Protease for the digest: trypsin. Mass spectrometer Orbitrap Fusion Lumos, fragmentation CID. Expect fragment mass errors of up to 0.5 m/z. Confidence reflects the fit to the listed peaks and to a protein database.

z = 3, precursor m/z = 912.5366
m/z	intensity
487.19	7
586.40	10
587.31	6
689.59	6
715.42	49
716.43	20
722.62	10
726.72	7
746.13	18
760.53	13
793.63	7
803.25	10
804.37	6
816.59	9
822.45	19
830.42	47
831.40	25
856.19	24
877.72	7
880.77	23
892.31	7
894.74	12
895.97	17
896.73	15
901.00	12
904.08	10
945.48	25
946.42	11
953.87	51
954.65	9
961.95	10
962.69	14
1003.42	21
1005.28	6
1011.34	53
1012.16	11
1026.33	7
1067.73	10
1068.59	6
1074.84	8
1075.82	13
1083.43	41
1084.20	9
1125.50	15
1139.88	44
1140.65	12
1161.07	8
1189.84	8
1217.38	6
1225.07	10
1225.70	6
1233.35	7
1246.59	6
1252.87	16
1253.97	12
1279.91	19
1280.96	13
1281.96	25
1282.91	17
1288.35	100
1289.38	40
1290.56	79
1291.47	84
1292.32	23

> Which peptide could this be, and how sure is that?
GLTSVINQK[TMTpro]LK[TMTpro]DDEVAQLR
Confidence: 0.99

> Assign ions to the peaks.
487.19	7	y4
586.40	10	y5
587.31	6	unassigned
689.59	6	y9++
715.42	49	y6
716.43	20	y6 isotope
722.62	10	y13+++
726.72	7	unassigned
746.13	18	y10++
760.53	13	unassigned
793.63	7	unassigned
803.25	10	unassigned
804.37	6	unassigned
816.59	9	unassigned
822.45	19	y16+++
830.42	47	y7
831.40	25	y7 isotope
856.19	24	y17+++
877.72	7	unassigned
880.77	23	unassigned
892.31	7	unassigned
894.74	12	unassigned
895.97	17	b11++
896.73	15	unassigned
901.00	12	unassigned
904.08	10	unassigned
945.48	25	y8
946.42	11	y8 isotope
953.87	51	b12++
954.65	9	unassigned
961.95	10	y11++
962.69	14	unassigned
1003.42	21	unassigned
1005.28	6	unassigned
1011.34	53	b13++
1012.16	11	unassigned
1026.33	7	y12++
1067.73	10	unassigned
1068.59	6	unassigned
1074.84	8	unassigned
1075.82	13	b14++
1083.43	41	y13++
1084.20	9	unassigned
1125.50	15	b15++
1139.88	44	y14++
1140.65	12	unassigned
1161.07	8	b16++
1189.84	8	unassigned
1217.38	6	unassigned
1225.07	10	b17++
1225.70	6	unassigned
1233.35	7	unassigned
1246.59	6	unassigned
1252.87	16	unassigned
1253.97	12	unassigned
1279.91	19	unassigned
1280.96	13	unassigned
1281.96	25	unassigned
1282.91	17	unassigned
1288.35	100	unassigned
1289.38	40	unassigned
1290.56	79	unassigned
1291.47	84	unassigned
1292.32	23	unassigned